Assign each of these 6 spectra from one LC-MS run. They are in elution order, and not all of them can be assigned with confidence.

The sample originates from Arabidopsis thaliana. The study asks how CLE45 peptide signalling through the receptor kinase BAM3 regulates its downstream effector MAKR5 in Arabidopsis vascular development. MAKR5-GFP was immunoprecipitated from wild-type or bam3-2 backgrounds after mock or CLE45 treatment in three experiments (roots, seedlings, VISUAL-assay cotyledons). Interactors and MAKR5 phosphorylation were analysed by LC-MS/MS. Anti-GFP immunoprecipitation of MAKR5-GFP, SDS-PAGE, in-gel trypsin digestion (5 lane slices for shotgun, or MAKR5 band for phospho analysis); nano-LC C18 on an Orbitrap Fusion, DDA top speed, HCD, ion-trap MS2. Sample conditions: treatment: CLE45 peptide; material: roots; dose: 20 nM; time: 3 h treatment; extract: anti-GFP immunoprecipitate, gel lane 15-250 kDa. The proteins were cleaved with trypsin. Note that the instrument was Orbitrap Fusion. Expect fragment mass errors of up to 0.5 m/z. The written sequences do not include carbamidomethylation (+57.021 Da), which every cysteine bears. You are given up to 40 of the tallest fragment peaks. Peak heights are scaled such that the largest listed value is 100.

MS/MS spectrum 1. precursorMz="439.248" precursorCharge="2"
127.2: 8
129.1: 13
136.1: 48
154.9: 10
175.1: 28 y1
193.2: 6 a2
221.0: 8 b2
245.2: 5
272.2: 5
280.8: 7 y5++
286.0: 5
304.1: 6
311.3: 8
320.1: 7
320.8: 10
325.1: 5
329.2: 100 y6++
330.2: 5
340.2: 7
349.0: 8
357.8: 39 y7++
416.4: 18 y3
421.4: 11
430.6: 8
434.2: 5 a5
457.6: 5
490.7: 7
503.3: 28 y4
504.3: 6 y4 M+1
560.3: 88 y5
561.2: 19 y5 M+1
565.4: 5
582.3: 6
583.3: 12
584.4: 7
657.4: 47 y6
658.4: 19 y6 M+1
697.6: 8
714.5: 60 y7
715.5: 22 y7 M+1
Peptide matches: {"YGPGSLKR": 0.95}
Modifications: none
Elemental formula: C39H64N12O11
Monoisotopic mass: 876.4818 Da
Intensity explained: 69%
Cleavages seen: 6 of 7

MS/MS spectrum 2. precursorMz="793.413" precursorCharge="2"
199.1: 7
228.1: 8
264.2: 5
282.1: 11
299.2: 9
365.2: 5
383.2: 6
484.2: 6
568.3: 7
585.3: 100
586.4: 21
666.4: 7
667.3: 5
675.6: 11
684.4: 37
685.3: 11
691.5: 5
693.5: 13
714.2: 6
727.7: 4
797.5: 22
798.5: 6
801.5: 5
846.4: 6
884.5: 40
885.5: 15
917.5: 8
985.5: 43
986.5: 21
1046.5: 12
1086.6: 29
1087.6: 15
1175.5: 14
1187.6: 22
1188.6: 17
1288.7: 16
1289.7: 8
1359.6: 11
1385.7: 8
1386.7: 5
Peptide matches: unknown

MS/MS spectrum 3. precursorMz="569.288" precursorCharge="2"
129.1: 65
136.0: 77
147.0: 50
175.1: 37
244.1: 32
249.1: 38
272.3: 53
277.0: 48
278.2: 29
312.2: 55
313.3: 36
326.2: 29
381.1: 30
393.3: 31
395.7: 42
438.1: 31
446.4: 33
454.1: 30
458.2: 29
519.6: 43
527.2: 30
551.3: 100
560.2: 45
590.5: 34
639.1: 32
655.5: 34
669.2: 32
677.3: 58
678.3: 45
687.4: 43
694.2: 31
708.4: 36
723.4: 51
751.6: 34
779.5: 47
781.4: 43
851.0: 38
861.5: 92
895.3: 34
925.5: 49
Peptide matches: no confident match

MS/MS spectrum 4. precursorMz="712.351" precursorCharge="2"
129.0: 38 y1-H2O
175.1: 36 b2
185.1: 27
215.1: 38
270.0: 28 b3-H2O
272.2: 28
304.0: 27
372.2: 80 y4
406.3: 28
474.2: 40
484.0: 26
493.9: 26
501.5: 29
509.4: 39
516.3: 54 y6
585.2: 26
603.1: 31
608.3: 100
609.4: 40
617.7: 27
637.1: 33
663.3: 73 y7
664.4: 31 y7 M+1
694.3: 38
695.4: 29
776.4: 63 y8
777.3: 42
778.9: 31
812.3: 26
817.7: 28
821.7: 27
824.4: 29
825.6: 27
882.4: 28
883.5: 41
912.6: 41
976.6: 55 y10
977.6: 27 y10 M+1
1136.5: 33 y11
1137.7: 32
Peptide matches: {"SSLCSLIM[+15.9949]GSPAGK": 0.99}
Modifications: oxidation on M8
Elemental formula: C58H102N16O21S2
Monoisotopic mass: 1422.6847 Da
Intensity explained: 34%
Cleavages seen: 7 of 13
Protein match: At3g13230 (At3g13230, Q9LTU6)

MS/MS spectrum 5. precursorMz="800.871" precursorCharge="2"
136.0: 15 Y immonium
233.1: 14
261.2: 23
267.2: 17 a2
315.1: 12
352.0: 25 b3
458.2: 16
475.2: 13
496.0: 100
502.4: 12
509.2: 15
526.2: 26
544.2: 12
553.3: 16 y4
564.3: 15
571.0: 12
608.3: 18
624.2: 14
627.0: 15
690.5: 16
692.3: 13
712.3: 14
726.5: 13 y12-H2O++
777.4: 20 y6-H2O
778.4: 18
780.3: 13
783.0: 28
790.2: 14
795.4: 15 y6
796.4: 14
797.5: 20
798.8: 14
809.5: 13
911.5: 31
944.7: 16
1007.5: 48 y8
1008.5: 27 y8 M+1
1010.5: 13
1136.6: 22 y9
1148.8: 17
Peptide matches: {"MYGIEPDLETYNR": 0.80}

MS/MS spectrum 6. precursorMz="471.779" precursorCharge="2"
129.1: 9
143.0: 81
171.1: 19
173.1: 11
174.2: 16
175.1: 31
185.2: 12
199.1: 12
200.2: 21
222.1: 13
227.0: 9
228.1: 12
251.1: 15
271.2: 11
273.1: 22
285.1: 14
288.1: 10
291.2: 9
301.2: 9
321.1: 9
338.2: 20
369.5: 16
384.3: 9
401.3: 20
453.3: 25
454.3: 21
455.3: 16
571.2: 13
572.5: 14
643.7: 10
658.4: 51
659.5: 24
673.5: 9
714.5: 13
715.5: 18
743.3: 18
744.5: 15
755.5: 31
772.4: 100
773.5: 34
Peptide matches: unassigned